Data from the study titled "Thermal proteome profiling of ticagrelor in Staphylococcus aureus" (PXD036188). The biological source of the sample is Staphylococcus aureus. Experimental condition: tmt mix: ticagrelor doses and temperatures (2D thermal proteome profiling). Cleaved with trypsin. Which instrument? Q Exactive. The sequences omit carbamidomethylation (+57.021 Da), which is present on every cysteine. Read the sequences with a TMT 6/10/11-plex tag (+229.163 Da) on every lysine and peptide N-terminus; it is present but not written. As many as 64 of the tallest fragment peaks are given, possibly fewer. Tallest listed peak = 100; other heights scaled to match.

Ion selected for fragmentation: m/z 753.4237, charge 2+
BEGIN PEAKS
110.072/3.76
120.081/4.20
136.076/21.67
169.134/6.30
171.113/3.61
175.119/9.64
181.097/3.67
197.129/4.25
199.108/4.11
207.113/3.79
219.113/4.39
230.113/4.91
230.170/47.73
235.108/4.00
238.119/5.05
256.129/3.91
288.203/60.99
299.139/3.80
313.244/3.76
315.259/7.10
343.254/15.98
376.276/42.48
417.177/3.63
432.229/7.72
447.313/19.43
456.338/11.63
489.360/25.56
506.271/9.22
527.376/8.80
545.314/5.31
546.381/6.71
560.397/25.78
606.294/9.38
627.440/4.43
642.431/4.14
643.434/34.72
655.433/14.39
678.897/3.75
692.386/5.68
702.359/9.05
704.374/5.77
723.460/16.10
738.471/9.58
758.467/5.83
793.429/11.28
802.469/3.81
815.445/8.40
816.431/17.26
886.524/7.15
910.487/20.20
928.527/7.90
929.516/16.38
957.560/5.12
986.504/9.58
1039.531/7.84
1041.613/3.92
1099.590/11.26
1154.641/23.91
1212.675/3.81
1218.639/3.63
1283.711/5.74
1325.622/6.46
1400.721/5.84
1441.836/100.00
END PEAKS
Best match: LIAQM[Oxidation]PFGDIR
Probability: 99%
Calculated mass: 1504.8275 Da | Error: +3.6 ppm
Fragment assignments:
120.081: F immonium
175.119: y1
230.170: whole tag
288.203: y2
315.259: a1
343.254: b1
456.338: b2
527.376: b3
627.440: a4
655.433: b4
704.374: y6
738.471: b5-CH4SO
802.469: b5
986.504: y9-CH4SO
1099.590: y10-CH4SO
1154.641: b9-CH4SO
1218.639: b9